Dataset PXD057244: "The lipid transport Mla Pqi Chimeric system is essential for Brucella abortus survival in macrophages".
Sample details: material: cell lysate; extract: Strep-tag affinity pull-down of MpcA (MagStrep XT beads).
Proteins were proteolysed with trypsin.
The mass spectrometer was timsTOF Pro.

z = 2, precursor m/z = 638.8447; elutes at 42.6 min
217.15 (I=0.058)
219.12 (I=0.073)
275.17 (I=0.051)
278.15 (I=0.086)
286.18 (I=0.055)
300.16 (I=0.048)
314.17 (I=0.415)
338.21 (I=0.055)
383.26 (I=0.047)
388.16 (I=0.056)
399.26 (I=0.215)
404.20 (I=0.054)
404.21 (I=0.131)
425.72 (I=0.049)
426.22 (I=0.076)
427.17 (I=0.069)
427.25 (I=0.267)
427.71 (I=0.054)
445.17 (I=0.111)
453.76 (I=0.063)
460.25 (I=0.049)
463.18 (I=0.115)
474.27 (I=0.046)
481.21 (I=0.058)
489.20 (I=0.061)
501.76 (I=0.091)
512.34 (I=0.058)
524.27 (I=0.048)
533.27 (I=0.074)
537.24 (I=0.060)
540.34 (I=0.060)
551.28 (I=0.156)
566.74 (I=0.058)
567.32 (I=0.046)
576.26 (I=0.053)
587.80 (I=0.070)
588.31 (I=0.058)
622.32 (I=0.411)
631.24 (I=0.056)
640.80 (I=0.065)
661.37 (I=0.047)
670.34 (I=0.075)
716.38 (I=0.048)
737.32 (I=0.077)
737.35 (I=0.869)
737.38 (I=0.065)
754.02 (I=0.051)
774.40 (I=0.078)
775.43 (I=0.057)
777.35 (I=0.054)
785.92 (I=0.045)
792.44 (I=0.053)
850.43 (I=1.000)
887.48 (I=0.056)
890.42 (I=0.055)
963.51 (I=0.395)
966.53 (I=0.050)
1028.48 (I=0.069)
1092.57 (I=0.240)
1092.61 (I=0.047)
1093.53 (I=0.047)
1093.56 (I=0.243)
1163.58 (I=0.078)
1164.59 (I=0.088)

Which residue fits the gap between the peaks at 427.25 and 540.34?
The two peaks differ by 113.09; this matches leucine or isoleucine (L/I), residue mass 113.08.

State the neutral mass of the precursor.
M = (m/z − 1.00728) × 2 = 1275.675 Da.

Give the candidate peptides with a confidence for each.
1. LAEIIDAFEAGK | 99%

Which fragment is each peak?
y3 (275.17), y4 (404.21), y5 (551.28), y6 (622.32), y7 (737.35), y8 (850.43), y8^2 (425.72), y9 (963.51), y10 (1092.57), b3 (314.17), b4 (427.25), b5 (540.34), y5-H2O (533.27), a3 (286.18), a4 (399.26), internal IDA (300.16), internal DAFE (463.18)